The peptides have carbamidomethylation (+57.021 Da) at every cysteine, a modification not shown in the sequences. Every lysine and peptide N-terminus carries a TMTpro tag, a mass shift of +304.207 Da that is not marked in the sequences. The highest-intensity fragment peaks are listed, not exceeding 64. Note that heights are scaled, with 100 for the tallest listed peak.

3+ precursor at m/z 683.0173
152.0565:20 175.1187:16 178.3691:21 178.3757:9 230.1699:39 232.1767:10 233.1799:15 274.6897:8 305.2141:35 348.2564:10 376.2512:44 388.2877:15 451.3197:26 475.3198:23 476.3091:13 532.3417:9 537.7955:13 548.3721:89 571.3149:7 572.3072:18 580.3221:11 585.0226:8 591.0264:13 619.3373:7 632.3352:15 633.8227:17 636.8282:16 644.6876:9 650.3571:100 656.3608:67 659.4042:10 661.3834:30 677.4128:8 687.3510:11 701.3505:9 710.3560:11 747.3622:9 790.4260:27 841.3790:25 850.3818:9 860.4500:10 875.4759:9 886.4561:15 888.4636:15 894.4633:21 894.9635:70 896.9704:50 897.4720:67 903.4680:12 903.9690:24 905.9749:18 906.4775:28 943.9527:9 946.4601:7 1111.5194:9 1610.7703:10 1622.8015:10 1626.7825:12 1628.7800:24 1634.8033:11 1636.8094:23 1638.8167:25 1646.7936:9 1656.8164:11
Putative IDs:
* AVGEEQRS[Phospho]EEPK [0.99]
PTMs: phosphorylation on S8; Chemical formula: C71[13C]14H142N19[15N]4O32P; Monoisotopic mass: 2046.0280 Da; Bonds covered: 9 of 11; From protein: A-kinase anchor protein 12 (Akap12, Q9WTQ5); Organism: Mus musculus; Measured neutral mass: 2046.030 Da; Residues whose order the peaks leave open: Q6-R7, S8-E9
Annotated peaks: precursor-98(3+) at 650.3571; y2 at 548.3721; b1 at 376.2512; tag ion at 305.2141; b4 at 661.3834; b5 at 790.4260; y1 at 451.3197; b2 at 475.3198; b8-98(2+) at 572.3072; b9-98(2+) at 636.8282; b7(2+) at 537.7955; y7-98(2+) at 580.3221; y3-18 at 659.4042; a1 at 348.2564; b10-98(2+) at 701.3505; b3 at 532.3417; y5-98 at 875.4759; y3 at 677.4128; y2(2+) at 274.6897

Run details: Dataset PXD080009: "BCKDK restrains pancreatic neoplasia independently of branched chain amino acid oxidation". Organism of origin: Mus musculus. Sample details: material: pancreas tissue; extract: phosphopeptide enrichment (Fe-NTA). Cleaved with trypsin. Instrument = Orbitrap Fusion Lumos; fragmentation = HCD.